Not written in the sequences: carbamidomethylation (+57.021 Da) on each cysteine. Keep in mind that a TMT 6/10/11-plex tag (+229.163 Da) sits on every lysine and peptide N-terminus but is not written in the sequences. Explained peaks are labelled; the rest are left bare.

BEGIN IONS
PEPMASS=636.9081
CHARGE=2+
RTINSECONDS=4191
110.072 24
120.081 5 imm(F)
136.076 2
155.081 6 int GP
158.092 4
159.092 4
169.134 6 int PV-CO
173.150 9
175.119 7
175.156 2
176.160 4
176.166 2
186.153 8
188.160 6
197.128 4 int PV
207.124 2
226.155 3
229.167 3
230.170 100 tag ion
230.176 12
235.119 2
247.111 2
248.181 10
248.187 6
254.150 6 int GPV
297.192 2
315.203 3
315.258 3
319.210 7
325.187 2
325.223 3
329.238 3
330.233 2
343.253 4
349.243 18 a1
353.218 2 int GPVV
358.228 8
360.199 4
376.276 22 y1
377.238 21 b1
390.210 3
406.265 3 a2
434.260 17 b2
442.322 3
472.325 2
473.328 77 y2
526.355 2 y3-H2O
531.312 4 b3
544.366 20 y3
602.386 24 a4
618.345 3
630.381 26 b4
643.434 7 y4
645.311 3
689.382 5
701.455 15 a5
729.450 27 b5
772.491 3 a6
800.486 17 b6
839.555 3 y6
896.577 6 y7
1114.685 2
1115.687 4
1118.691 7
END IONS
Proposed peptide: FGPVVAPK - 99%
PTMs: only the fixed ones | Formula: C56[13C]8H103N11[15N]2O13 | Calculated monoisotopic mass: 1271.8007 Da | Bond coverage: 7 of 7 | Protein match: Zyxin (ZYX, Q15942) | Residues: 26-33 | Taxon: Homo sapiens | Residues whose order the peaks leave open: none

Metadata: Material from Homo sapiens was analysed. For digestion, trypsin was used. Setup: Q Exactive HF, HCD.